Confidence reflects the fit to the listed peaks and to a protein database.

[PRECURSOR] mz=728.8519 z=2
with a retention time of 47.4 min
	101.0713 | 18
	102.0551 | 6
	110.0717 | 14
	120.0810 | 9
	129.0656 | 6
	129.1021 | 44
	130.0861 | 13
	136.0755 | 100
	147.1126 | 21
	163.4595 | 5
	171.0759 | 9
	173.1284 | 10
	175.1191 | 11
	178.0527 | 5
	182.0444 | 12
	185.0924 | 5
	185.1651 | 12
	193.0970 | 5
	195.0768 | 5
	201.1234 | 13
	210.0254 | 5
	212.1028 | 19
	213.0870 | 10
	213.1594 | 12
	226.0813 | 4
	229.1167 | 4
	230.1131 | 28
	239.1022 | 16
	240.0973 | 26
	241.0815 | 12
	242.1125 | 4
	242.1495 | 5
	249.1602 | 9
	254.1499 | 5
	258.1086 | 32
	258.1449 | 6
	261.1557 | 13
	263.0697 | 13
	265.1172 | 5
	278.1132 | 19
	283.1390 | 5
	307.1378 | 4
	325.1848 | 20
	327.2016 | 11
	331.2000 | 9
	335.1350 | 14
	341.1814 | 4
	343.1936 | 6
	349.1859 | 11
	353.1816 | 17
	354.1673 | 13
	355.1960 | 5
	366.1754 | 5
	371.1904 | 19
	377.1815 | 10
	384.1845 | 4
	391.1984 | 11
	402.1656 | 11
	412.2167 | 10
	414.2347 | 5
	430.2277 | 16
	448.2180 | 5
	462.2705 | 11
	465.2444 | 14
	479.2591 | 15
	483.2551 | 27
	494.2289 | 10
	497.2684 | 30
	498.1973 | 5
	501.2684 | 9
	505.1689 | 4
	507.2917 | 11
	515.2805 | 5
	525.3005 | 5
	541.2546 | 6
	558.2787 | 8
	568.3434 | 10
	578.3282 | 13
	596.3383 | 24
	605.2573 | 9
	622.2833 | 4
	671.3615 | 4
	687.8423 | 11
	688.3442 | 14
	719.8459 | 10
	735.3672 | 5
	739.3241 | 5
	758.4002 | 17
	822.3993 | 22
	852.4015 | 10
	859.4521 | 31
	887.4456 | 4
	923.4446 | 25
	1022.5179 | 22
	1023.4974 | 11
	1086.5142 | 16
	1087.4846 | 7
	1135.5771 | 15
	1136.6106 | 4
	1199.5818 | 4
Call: QELYTSLQM[+15.9949]AEK (prob. 0.99)
Formula: C62H101N15O23S
Order taken from the database: Q1-E2, M9-E11
Fragment matches:
- a1, 101.0713
- imm. E, 102.0551
- y1-H2O, 129.1021
- y1-NH3, 130.0861
- imm. Y, 136.0755
- y1, 147.1126
- a2, 230.1131
- b2-H2O, 240.0973
- b2-NH3, 241.0815
- b2, 258.1086
- y2-H2O, 258.1449
- a3, 343.1936
- b3-H2O, 353.1816
- b3-NH3, 354.1673
- b3, 371.1904
- y4-CH4SO, 430.2277
- y4, 494.2289
- y5-NH3, 605.2573
- y5, 622.2833
- parent-H2O^2, 719.8459
- y6, 735.3672
- y7-CH4SO, 758.4002
- y7, 822.3993
- y8-CH4SO, 859.4521
- y8, 923.4446
- y9-CH4SO, 1022.5179
- y9, 1086.5142
- y10, 1199.5818

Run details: Sample source (organism): Sus scrofa domesticus. Conditions of this sample: strain: primary endometrial cells; material: extracellular vesicles from cell culture medium; medium: DMEM without fetal bovine serum. Cleaved with trypsin. Instrument = Q Exactive.